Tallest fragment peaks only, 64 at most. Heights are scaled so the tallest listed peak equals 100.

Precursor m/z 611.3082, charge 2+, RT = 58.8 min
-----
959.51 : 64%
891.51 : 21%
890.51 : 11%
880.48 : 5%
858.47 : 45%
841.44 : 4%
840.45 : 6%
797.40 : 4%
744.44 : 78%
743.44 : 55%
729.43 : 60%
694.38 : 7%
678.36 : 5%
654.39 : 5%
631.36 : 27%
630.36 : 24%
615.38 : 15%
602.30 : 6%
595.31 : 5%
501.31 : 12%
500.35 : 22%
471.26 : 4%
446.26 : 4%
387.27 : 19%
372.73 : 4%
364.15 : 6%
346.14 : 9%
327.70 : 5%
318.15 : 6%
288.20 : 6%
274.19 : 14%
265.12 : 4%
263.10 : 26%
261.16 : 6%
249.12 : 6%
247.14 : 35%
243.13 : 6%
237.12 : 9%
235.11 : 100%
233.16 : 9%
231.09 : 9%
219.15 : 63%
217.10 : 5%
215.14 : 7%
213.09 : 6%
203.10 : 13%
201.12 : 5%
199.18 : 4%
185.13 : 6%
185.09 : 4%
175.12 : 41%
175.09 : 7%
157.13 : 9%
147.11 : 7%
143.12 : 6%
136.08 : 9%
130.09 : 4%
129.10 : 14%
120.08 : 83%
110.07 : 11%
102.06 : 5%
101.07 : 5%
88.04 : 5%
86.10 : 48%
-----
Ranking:
- N[+0.9840]FTENDLLVR - 0.99
Formula: C53H84N14O19
Theoretical neutral mass: 1220.6037 Da
Matched intensity: 52%
Bonds covered: 8 of 9
Taxon: Homo sapiens
Precursor neutral mass: 1220.602 Da
Marked peaks: imm L/I at 86.10, a1 at 88.04, imm E at 102.06, imm F at 120.08, y1 at 175.12, a2 at 235.11, int FT at 249.12, b2 at 263.10, y2 at 274.19, b3-H2O at 346.14, b3 at 364.15, y3 at 387.27, y8-H2O++ at 471.26, y4 at 500.35, precursor-H2O++ at 602.30, y5 at 615.38, y6 at 729.43, y7-H2O at 840.45, y7-NH3 at 841.44, y7 at 858.47, y8 at 959.51

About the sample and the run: The sample originates from Homo sapiens. Conditions of this sample: material: lung tissue; clinical group: adjacent non-malignant lung tissue; method: nanoLC-MS/MS, Q Exactive Plus, data-dependent, label-free. For digestion, trypsin was used. Spectra were acquired by HCD fragmentation.